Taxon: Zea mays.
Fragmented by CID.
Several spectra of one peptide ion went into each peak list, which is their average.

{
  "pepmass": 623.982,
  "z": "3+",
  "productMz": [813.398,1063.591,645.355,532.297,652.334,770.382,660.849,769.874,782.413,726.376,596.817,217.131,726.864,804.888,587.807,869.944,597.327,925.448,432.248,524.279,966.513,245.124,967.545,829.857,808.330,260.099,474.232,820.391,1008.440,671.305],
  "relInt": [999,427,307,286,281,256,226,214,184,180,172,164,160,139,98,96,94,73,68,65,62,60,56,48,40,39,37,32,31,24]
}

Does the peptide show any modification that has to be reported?
Nope.

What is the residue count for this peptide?
It contains 17 residues.

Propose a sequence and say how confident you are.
{"MISSMQEPALHNVSIGR": "99%"}

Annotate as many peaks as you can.
432.248 y(4); 645.355 y(6); 782.413 y(7); 966.513 y(9); 1063.591 y(10); 532.297 y(10)++; 596.817 y(11)++; 660.849 y(12)++; 726.376 y(13)++; 769.874 y(14)++; 813.398 y(15)++; 869.944 y(16)++; 245.124 b(2); 587.807 y(11)-H2O++; 652.334 y(12)-NH3++; 804.888 y(15)-NH3++; 217.131 a(2); 260.099 internal-MQ; 597.327 y(11)++ iso1; 770.382 y(14)++ iso1

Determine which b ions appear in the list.
b2.

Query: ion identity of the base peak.
mz=813.398; ion=y(15)++; description=the last 15 residues (SSMQEPALHNVSIGR), charge 2+

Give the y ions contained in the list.
y4, y6, y7, y9, y10, y11, y12, y13, y14, y15 and y16.